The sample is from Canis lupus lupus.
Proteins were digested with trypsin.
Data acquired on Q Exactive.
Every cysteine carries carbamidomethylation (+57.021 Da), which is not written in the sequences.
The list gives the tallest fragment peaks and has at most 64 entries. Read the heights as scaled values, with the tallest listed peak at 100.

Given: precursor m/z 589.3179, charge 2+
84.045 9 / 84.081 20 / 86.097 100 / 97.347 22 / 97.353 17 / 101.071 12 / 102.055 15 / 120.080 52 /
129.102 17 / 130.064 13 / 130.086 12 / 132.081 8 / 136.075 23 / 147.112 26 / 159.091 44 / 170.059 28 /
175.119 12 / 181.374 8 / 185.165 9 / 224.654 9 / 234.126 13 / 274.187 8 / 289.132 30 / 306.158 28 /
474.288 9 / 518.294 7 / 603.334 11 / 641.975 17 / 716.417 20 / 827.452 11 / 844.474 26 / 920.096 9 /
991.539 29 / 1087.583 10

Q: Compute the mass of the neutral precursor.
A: That works out to 1176.621 Da: (m/z − 1.00728) × 2.

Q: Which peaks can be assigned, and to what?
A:
147.11 y1
474.29 y4
603.33 y5
716.42 y6
844.47 y7
991.54 y8
129.10 y1-H2O
130.09 y1-NH3
827.45 y7-NH3
306.16 a2
84.05 E-H2O immonium
84.08 K-NH3 immonium
86.10 L/I immonium
101.07 Q immonium
102.06 E immonium
120.08 F immonium
159.09 W immonium

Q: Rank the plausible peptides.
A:
1. WFQLEDLVK (secure)

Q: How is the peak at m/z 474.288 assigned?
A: The annotation at m/z 474.288 is y4, which stands for the last 4 residues (DLVK), charge 1+.

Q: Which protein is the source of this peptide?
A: Nesprin-1 (SYNE1, A0A8C0SWQ7), residues 4325 to 4333.